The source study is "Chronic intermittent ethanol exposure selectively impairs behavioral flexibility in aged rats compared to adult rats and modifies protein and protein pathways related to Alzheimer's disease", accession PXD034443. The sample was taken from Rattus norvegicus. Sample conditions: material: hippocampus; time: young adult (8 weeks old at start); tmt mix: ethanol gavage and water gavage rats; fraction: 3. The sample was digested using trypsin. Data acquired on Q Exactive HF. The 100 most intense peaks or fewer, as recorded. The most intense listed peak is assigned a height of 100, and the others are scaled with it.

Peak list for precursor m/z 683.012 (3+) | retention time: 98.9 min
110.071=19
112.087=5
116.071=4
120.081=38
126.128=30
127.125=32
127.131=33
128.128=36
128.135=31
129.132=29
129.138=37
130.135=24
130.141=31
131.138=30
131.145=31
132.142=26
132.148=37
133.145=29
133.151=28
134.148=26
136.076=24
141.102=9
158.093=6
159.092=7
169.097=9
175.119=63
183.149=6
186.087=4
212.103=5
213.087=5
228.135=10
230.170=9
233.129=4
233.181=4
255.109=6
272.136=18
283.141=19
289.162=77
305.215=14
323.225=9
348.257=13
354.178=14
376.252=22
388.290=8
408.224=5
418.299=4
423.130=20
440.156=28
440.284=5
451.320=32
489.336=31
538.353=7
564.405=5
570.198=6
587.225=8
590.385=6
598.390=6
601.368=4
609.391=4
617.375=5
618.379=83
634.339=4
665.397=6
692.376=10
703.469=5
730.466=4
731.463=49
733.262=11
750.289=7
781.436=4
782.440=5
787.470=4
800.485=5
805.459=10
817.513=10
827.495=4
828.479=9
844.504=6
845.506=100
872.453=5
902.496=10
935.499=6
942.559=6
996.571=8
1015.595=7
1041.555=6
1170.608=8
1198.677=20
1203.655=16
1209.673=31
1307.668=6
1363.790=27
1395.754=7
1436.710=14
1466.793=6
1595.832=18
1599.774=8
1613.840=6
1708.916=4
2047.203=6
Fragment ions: 845.51 = b5, 618.38 = b3, 289.16 = y2, 175.12 = y1, 731.46 = b4, 120.08 = imm F, 132.15 = tag reporter, 129.14 = tag reporter, 128.13 = tag reporter, 127.13 = tag reporter, 127.13 = tag reporter, 128.14 = tag reporter, 131.15 = tag reporter, 489.34 = b2, 130.14 = tag reporter, 131.14 = tag reporter, 126.13 = tag reporter, 133.15 = tag reporter, 129.13 = tag reporter, 440.16 = y3, 133.15 = tag reporter, 132.14 = tag reporter, 134.15 = tag reporter, 136.08 = imm Y, 130.14 = tag reporter, 376.25 = b1, 423.13 = y3-NH3, 1198.68 = b9, 283.14 = internal-NPA, 272.14 = y2-NH3, 305.22 = tag ion, 354.18 = internal-PANA, 348.26 = a1, 733.26 = y5-NH3, 817.51 = a5, 228.14 = internal-LN, 141.10 = internal-PA-CO, 828.48 = b5-NH3, 169.10 = internal-PA, 587.23 = y4, 996.57 = b7-NH3, 750.29 = y5, 158.09 = y1-NH3, 570.20 = y4-NH3, 942.56 = b6, 590.39 = a3, 112.09 = imm R-NH3, 703.47 = a4, 212.10 = internal-NP, 186.09 = internal-AN, 827.50 = b5-H2O
First choice: (tmtpro)-AIELNPANAVYFC(triox)NR - probable, 90%
PTMs: a TMTpro tag on the N-terminus and trioxidation on C13
Chemical formula: C83[13C]7H140N22[15N]2O28S
Residues whose order the peaks leave open: A7-A9